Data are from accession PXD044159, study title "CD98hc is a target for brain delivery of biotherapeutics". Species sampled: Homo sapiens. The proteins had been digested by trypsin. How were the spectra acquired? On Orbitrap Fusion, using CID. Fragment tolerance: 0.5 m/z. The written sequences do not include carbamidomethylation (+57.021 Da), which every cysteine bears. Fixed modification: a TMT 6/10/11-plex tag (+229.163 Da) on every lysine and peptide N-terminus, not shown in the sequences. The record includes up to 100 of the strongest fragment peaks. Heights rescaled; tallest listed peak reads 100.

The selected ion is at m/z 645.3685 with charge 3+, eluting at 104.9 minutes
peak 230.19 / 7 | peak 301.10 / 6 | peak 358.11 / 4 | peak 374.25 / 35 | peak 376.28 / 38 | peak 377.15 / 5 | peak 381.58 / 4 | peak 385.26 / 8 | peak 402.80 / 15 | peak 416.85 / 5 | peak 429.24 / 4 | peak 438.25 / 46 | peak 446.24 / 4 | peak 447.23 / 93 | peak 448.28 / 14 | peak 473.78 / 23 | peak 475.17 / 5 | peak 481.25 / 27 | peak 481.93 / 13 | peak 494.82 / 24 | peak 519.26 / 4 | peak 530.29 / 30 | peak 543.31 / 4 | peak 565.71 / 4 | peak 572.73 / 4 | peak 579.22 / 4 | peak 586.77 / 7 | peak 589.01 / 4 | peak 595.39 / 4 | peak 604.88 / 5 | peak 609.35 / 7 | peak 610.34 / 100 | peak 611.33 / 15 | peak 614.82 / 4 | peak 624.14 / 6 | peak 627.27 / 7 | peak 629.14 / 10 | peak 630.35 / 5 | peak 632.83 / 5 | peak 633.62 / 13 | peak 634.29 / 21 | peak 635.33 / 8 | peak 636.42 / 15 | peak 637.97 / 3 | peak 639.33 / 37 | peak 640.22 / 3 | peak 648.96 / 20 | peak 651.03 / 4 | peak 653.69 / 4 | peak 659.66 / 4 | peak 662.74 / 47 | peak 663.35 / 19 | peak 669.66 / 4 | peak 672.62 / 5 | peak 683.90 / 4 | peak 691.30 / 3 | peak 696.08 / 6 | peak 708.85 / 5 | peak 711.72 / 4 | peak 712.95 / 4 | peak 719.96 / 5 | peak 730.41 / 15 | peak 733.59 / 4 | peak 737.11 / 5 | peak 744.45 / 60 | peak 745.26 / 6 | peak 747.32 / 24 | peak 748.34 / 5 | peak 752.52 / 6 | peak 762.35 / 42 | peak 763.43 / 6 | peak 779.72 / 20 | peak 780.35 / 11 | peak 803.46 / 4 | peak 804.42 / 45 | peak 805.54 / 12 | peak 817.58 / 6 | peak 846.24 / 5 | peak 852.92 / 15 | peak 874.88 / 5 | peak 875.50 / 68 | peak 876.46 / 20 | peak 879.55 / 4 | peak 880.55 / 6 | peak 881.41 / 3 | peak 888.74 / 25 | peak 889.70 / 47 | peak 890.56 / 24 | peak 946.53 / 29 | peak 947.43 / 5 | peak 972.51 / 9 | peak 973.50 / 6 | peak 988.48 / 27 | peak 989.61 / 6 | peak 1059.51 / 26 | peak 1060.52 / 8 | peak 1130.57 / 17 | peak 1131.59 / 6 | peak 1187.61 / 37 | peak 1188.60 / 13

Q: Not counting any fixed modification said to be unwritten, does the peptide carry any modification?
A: No, there is none to report.

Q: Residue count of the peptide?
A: Number of residues: 14.

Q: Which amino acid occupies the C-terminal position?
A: Lysine (K)

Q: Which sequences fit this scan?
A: AFADQLIAAGHYAK
How sure: secure, 99%

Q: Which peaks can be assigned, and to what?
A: {"301.10": "b1", "374.25": "y4 2+", "376.28": "y1", "377.15": "y1 isotope", "402.80": "y5 2+", "438.25": "y6 2+ or b6 2+", "447.23": "y2", "473.78": "y7 2+", "494.82": "b7 2+", "519.26": "b3", "530.29": "y8 2+ or b8 2+", "586.77": "y9 2+", "610.34": "y3", "611.33": "y3 isotope", "634.29": "b4", "635.33": "b4 isotope", "639.33": "precursor-H2O 3+", "651.03": "y10 2+", "662.74": "b11 2+", "730.41": "y4-NH3", "747.32": "y4", "748.34": "y4 isotope", "762.35": "b5", "763.43": "b5 isotope", "779.72": "b13 2+", "804.42": "y5", "805.54": "y5 isotope", "817.58": "y13 2+", "875.50": "y6 or b6", "946.53": "y7", "947.43": "y7 isotope", "988.48": "b7", "989.61": "b7 isotope", "1059.51": "b8 or y8", "1130.57": "b9", "1131.59": "b9 isotope", "1187.61": "b10", "1188.60": "b10 isotope"}

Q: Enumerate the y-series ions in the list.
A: y1, y2, y3, y4, y5, y7, y9, y10 and y13.

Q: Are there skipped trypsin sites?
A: The peptide contains none.

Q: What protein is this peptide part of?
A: Spectrin alpha chain, non-erythrocytic 1 (SPTAN1, Q13813), residues 1506 to 1519.